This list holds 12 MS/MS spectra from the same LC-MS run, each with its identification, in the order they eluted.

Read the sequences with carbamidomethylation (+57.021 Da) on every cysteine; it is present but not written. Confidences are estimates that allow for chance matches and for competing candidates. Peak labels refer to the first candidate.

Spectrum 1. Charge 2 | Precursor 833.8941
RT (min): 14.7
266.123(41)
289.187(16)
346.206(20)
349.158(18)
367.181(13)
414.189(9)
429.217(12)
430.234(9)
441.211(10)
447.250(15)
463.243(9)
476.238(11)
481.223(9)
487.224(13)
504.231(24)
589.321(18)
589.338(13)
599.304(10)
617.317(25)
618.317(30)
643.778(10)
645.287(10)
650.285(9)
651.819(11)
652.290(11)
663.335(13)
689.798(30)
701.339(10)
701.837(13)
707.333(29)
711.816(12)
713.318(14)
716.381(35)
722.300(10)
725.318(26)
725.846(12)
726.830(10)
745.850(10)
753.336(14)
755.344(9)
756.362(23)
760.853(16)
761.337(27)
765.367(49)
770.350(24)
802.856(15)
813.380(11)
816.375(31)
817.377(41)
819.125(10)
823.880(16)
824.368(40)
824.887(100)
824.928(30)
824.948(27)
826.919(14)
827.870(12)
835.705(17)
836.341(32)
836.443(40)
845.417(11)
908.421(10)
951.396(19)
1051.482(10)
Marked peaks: 289.187 -> y3; 346.206 -> y4; 447.250 -> y5; 707.333 -> y7; 951.396 -> y9; 701.339 -> y13++; 765.367 -> y14++; 266.123 -> b2; 504.231 -> b4; 617.317 -> b5; 716.381 -> b6; 845.417 -> b7; 689.798 -> b12++; 725.318 -> b13++; 760.853 -> b14++; 430.234 -> y5-NH3; 756.362 -> y14-H2O++; 349.158 -> b3-H2O; 599.304 -> b5-H2O; 652.290 -> b11-H2O++; 589.321 -> a5; 824.887 -> precursor-H2O++; 701.837 -> y13++ iso1
Leading candidate: HQTHIVEDEMTGAAK - secure, 99%
Cleavages seen: 12 of 14

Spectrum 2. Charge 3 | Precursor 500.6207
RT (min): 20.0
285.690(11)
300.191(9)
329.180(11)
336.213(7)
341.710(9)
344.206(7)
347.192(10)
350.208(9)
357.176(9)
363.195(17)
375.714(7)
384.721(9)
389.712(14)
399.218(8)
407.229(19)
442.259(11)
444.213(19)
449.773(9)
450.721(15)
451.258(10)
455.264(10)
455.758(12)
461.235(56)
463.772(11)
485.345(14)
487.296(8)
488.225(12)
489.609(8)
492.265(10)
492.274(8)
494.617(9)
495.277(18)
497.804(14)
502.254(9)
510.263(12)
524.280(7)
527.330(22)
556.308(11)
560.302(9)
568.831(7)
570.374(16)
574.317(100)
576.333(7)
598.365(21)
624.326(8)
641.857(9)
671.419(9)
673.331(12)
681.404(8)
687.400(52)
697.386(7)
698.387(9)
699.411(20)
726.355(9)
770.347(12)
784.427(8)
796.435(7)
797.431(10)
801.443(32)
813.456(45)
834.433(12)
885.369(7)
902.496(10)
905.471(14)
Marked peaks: 347.192 -> y3; 461.235 -> y4; 574.317 -> y5; 687.400 -> y6; 344.206 -> y6++; 801.443 -> y7; 902.496 -> y8; 527.330 -> b4; 598.365 -> b5; 699.411 -> b6; 350.208 -> b6++; 813.456 -> b7; 407.229 -> b7++; 463.772 -> b8++; 641.857 -> b11++; 329.180 -> y3-H2O; 444.213 -> y4-NH3; 556.308 -> y5-H2O; 784.427 -> y7-NH3; 681.404 -> b6-H2O; 796.435 -> b7-NH3; 455.264 -> b8-NH3++; 570.374 -> a5; 671.419 -> a6; 494.617 -> precursor-H2O+++; 357.176 -> int. LNE
Leading candidate: RKLEATNLLNEAK - secure, 99%
Cleavages seen: 8 of 12

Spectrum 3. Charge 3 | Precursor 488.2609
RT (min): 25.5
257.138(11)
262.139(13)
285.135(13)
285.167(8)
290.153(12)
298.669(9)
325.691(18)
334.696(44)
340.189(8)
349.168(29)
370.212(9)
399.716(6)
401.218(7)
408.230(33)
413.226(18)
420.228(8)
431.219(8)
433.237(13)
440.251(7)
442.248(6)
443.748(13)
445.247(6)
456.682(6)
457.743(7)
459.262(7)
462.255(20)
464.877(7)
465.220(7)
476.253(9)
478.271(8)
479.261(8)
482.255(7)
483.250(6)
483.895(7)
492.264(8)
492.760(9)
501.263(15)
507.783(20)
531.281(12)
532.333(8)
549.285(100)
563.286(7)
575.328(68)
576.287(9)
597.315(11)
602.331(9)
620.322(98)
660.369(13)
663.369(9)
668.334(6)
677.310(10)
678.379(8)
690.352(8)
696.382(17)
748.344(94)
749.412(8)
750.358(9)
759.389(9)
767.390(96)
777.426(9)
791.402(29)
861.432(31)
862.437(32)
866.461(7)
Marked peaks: 262.139 -> y2; 349.168 -> y3; 462.255 -> y4; 549.285 -> y5; 620.322 -> y6; 767.390 -> y7; 866.461 -> y8; 663.369 -> y12++; 285.135 -> b2; 413.226 -> b3; 597.315 -> b5; 696.382 -> b6; 457.743 -> b8++; 501.263 -> b9++; 531.281 -> y5-H2O; 750.358 -> y7-NH3; 492.264 -> b4-H2O; 290.153 -> b5-H2O++; 678.379 -> b6-H2O; 257.138 -> a2; 482.255 -> precursor-H2O+++
Leading candidate: HFKPSVFASLSDK - secure, 99%
Cleavages seen: 10 of 12

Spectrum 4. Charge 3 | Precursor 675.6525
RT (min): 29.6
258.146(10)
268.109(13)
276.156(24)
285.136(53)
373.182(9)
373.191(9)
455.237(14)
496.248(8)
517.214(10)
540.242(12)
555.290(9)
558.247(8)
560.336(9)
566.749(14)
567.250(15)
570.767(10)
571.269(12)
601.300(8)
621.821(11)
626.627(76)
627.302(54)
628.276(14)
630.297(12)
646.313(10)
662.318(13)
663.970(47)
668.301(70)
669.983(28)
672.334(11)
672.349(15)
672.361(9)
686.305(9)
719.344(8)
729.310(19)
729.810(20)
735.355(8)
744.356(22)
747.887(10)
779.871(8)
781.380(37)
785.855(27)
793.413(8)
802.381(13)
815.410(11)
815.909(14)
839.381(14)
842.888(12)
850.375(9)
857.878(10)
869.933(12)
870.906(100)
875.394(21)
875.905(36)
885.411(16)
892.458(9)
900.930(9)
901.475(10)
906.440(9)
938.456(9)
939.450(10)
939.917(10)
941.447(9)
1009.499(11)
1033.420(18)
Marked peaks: 276.156 -> y2; 839.381 -> y6; 938.456 -> y7; 1009.499 -> y8; 570.767 -> y9++; 628.276 -> y10++; 729.310 -> y12++; 785.855 -> y13++; 870.906 -> y15++; 939.450 -> y16++; 626.627 -> y16+++; 285.136 -> b2; 455.237 -> b4; 885.411 -> b8; 875.394 -> b15++; 939.917 -> b16++; 258.146 -> y2-H2O; 496.248 -> y8-H2O++; 744.356 -> b13-H2O++; 669.983 -> precursor-NH3+++; 571.269 -> y9++ iso1; 729.810 -> y12++ iso1
Leading candidate: FHGLLSDDMAVYREDEK - secure, 99%
Cleavages seen: 11 of 16

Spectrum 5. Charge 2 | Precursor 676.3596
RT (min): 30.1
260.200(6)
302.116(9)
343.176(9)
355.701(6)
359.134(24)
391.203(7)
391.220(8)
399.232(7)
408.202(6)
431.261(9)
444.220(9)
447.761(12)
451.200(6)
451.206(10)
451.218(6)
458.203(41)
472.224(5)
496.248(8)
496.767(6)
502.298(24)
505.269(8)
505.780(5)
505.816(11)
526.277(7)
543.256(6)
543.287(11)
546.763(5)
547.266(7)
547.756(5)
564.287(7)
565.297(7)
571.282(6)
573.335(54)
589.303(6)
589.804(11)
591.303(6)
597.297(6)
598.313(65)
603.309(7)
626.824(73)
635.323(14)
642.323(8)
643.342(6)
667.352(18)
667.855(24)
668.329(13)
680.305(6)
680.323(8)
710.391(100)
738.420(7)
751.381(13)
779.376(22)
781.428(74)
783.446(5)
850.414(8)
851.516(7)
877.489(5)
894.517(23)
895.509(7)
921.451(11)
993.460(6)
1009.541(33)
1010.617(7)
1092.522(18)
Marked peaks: 260.200 -> y2; 431.261 -> y4; 502.298 -> y5; 573.335 -> y6; 710.391 -> y7; 355.701 -> y7++; 781.428 -> y8; 391.220 -> y8++; 894.517 -> y9; 447.761 -> y9++; 1009.541 -> y10; 505.269 -> y10++; 598.313 -> y11++; 626.824 -> y12++; 343.176 -> b3; 458.203 -> b4; 571.282 -> b5; 642.323 -> b6; 779.376 -> b7; 850.414 -> b8; 921.451 -> b9; 1092.522 -> b11; 546.763 -> b11++; 603.309 -> b12++; 877.489 -> y9-NH3; 496.767 -> y10-NH3++; 589.303 -> y11-H2O++; 589.804 -> y11-NH3++; 667.352 -> precursor-H2O++; 667.855 -> precursor-NH3++; 359.134 -> int. GWD; 547.266 -> b11++ iso1
Leading candidate: VGWDLAHAAGNIK - secure, 99%
Cleavages seen: 11 of 12

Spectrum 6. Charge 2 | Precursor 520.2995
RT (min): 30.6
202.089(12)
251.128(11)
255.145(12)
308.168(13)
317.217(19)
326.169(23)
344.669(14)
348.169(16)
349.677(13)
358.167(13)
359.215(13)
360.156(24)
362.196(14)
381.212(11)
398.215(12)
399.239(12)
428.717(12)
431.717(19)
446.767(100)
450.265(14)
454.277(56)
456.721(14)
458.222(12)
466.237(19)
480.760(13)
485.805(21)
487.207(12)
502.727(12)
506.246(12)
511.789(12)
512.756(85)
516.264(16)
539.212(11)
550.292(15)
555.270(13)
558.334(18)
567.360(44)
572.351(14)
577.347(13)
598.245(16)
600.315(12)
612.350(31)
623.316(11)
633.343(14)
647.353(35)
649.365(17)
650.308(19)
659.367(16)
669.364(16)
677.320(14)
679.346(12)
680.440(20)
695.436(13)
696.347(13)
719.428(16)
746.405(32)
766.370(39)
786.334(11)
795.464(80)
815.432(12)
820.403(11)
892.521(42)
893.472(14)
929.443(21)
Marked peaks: 317.217 -> y3; 454.277 -> y4; 567.360 -> y5; 680.440 -> y6; 795.464 -> y7; 892.521 -> y8; 446.767 -> y8++; 360.156 -> b3; 362.196 -> b6++; 893.472 -> b8; 511.789 -> precursor-NH3++; 308.168 -> int. HAV; 326.169 -> int. PDL; 647.353 -> int. PDLIHA
Leading candidate: FPDLIHAVK - secure, 99%
Cleavages seen: 7 of 8

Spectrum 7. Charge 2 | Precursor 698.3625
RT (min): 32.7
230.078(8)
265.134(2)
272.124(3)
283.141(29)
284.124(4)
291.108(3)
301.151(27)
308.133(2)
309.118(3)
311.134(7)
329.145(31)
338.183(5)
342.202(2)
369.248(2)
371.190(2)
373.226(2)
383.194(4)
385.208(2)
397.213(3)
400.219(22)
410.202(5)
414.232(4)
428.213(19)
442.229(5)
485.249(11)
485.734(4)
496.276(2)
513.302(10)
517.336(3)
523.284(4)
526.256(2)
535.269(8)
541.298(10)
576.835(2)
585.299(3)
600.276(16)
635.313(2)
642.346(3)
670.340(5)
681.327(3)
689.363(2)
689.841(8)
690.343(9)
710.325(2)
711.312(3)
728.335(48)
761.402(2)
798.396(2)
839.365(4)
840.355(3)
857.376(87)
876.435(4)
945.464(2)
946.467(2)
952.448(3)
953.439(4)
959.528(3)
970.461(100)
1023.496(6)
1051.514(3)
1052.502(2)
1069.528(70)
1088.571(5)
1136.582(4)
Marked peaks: 517.336 -> y5; 761.402 -> y7; 876.435 -> y8; 1023.496 -> y9; 1136.582 -> y10; 373.226 -> b3; 689.363 -> precursor-H2O++; 689.841 -> precursor-NH3++; 690.343 -> precursor-NH3++ iso1
Leading candidate: KMIFDEDGISLK - probable, 90%
Cleavages seen: 5 of 11
Another precursor seems to contribute: GDGVVLEQDFYR (2+, m/z 699.34): 230.078 -> b3; 329.145 -> b4; 338.183 -> y2; 428.213 -> b5; 485.249 -> y3; 541.298 -> b6; 600.276 -> y4; 670.340 -> b7; 728.335 -> y5; 798.396 -> b8; 857.376 -> y6; 970.461 -> y7; 1069.528 -> y8

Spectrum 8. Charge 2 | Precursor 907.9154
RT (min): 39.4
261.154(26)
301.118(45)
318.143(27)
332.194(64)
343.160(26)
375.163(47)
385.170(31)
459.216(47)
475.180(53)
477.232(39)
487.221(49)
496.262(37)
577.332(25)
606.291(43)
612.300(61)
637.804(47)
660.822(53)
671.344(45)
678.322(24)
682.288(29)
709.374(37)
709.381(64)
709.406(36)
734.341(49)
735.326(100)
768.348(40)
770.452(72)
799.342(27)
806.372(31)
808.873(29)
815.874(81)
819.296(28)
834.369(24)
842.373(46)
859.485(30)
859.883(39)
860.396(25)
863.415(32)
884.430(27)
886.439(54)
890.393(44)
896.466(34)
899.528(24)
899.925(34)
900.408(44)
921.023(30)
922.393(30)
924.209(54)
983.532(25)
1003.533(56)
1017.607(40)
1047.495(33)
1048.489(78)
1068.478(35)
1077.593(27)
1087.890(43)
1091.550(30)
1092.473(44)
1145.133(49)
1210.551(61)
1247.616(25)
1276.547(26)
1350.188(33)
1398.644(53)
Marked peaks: 1047.495 -> y8; 1210.551 -> y9; 734.341 -> y11++; 477.232 -> b4; 768.348 -> b6; 1068.478 -> b8; 799.342 -> y12-NH3++; 459.216 -> b4-H2O
Leading candidate: SIFEQYNWDEIQSR - probable, 90%
Cleavages seen: 5 of 13

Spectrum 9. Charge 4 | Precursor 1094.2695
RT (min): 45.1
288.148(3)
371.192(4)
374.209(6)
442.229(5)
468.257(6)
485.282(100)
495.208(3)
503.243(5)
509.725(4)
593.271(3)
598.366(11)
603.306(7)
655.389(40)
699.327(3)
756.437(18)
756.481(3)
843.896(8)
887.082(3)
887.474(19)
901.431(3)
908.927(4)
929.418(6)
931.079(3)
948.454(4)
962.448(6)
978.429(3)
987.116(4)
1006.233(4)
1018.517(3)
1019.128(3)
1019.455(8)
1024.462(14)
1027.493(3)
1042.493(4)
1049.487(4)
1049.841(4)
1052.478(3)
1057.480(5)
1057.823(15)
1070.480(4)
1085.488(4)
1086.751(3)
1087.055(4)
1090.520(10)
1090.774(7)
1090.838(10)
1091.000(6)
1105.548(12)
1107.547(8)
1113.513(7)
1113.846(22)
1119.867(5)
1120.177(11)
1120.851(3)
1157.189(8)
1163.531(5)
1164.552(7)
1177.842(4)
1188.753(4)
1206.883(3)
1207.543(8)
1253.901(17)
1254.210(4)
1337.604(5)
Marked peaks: 485.282 -> y4; 598.366 -> y5; 655.389 -> y6; 756.437 -> y7; 887.474 -> y8; 1018.517 -> y9; 1105.548 -> y10; 371.192 -> b4; 442.229 -> b5; 699.327 -> b7; 929.418 -> b24+++; 962.448 -> b25+++; 1024.462 -> b27+++; 1057.480 -> b28+++; 1090.520 -> b29+++; 1206.883 -> b32+++; 468.257 -> y4-NH3; 1057.823 -> b28+++ iso1
Leading candidate: DLAAAQEQWEEDSKNNRIEVTEDNVADVVSMMTGIPVNR - probable, 90%
Cleavages seen: 14 of 38

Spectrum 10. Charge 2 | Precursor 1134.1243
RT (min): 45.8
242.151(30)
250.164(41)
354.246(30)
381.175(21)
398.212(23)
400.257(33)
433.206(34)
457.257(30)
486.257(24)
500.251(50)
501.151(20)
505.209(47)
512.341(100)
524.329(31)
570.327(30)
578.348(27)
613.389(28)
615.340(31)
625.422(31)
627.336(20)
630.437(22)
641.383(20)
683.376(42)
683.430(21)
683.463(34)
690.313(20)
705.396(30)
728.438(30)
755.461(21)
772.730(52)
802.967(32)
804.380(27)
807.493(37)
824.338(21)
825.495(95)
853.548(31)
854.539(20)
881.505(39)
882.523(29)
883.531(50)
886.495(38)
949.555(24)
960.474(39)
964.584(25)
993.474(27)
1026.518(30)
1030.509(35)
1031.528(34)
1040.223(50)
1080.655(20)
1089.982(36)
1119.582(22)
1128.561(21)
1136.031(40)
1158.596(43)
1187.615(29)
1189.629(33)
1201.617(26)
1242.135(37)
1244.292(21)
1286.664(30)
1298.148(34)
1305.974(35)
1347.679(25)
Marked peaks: 500.251 -> y4; 1286.664 -> y11; 512.341 -> b5; 625.422 -> b6; 825.495 -> b8; 882.523 -> b9; 1080.655 -> b11; 807.493 -> b8-H2O
Leading candidate: LLATLLEAGVVPVFCAITHDK - probable, 90%
Cleavages seen: 7 of 20

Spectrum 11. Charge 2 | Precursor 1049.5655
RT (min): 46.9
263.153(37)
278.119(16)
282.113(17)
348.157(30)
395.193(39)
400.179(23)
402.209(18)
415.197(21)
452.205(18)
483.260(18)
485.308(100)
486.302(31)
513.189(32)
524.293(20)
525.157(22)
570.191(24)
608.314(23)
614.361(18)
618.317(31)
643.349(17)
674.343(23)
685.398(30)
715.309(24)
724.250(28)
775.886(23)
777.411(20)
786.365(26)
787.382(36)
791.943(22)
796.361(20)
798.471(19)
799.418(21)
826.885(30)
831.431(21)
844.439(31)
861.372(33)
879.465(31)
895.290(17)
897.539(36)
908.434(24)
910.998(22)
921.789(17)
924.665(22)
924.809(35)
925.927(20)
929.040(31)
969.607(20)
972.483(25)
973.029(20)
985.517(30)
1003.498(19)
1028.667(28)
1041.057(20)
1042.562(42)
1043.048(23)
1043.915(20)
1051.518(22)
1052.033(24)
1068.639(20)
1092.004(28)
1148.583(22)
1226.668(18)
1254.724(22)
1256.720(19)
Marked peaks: 485.308 -> y4; 798.471 -> y7; 897.539 -> y8; 674.343 -> b6; 1041.057 -> precursor-NH3++
Leading candidate: LEGINFGNWVAVALEPLQK - probable, 90%
Cleavages seen: 4 of 18

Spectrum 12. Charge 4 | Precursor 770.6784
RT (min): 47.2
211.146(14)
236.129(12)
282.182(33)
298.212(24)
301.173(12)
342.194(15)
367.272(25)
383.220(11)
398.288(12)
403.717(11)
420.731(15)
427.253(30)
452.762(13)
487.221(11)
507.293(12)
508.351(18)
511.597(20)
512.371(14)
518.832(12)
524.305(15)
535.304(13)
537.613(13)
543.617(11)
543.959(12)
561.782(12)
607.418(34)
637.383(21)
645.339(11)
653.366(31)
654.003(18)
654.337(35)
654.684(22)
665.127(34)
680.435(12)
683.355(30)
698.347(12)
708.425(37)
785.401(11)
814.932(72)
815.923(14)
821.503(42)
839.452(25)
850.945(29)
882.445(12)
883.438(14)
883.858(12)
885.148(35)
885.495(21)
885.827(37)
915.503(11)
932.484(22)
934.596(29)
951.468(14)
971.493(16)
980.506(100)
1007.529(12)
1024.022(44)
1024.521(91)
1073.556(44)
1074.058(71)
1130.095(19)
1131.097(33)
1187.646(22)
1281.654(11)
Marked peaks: 653.366 -> y6; 839.452 -> y7; 1281.654 -> y11; 814.932 -> y14++; 543.617 -> y14+++; 980.506 -> y17++; 654.003 -> y17+++; 1024.022 -> y18++; 1073.556 -> y19++; 1130.095 -> y20++; 885.148 -> y24+++; 298.212 -> b3; 427.253 -> b4; 524.305 -> b5; 637.383 -> b6; 708.425 -> b7; 821.503 -> b8; 934.596 -> b9; 971.493 -> y17-H2O++; 680.435 -> a7; 282.182 -> int. PLA; 508.351 -> int. PLAIL; 607.418 -> int. PLAILV; 654.337 -> y17+++ iso1; 1024.521 -> y18++ iso1; 1074.058 -> y19++ iso1
Leading candidate: AILEPLAILVSPYAPHIAEELWAQLGHK - probable, 90%
Cleavages seen: 13 of 27

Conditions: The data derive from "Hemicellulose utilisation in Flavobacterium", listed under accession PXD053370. Sample source (organism): Flavobacterium sp. F52. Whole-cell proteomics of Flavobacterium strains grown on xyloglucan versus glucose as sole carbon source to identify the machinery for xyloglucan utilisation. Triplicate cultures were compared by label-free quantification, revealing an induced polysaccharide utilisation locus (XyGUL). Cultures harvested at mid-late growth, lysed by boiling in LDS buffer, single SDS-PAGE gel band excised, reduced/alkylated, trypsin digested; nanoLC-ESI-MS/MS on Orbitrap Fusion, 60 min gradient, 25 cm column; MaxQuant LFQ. Sample conditions: strain: DSM2064 (UW101); material: whole cells; medium: minimal A medium with xyloglucan. The protease used was trypsin. Spectrometer: Orbitrap Fusion.